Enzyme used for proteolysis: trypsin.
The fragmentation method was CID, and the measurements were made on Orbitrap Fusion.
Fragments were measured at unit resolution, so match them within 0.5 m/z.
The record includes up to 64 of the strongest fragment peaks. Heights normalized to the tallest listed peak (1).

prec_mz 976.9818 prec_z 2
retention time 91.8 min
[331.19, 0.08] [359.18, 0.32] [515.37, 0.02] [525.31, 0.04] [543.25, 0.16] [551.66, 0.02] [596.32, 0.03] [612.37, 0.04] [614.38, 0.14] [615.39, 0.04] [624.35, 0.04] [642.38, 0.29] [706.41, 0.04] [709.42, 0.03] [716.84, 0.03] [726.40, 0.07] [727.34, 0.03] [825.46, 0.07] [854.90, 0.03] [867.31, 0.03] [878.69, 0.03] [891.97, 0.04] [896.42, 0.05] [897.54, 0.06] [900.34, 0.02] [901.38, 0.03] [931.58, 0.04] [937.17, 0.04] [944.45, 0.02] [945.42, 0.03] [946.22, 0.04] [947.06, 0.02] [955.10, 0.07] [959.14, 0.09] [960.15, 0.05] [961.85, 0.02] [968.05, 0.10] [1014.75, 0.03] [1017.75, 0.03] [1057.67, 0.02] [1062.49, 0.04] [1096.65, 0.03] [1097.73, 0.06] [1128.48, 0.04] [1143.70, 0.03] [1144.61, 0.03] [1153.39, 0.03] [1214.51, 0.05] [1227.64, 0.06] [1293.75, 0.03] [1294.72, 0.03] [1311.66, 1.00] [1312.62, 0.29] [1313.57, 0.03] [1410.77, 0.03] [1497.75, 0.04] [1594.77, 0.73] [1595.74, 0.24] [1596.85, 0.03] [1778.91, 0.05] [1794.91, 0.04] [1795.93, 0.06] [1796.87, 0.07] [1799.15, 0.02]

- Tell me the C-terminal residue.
  Arginine, written R.

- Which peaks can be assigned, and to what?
  1311.66 = y12+; 1594.77 = y15+; 359.18 = b1+; 642.38 = b4+; 1312.62 = y12+ isotope; 1595.74 = y15+ isotope; 543.25 = b3+; 614.38 = a4+; 968.05 = parent-H2O++; 331.19 = a1+; 726.40 = y6+; 825.46 = y7+; 897.54 = b7+; 1227.64 = b10+; 1778.91 = b15+; 896.42 = y8+; 1214.51 = y11+; 1128.48 = b9+; 525.31 = b3-H2O+; 1497.75 = y14+; 624.35 = b4-H2O+; 1410.77 = y13+; 709.42 = y6-NH3+; 727.34 = y6+ isotope; 1293.75 = y12-H2O+; 515.37 = a3+; 1057.67 = b8+

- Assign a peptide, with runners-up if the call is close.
  [TMT6plex]-EPSVPASC[Carbamidomethyl]AVSATYER
Estimated probability: 99%
Other contenders: nothing close

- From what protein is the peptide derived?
  La-related protein 4B (LARP4B, Q92615), residues 583 to 598.

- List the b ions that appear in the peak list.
  b1, b3, b4, b7, b8, b9, b10 and b15.

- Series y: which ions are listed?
  y6, y7, y8, y11, y12, y13, y14 and y15.

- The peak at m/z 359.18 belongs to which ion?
  m/z 359.18 is identified as b1+, representing the first residue (E), charge 1+.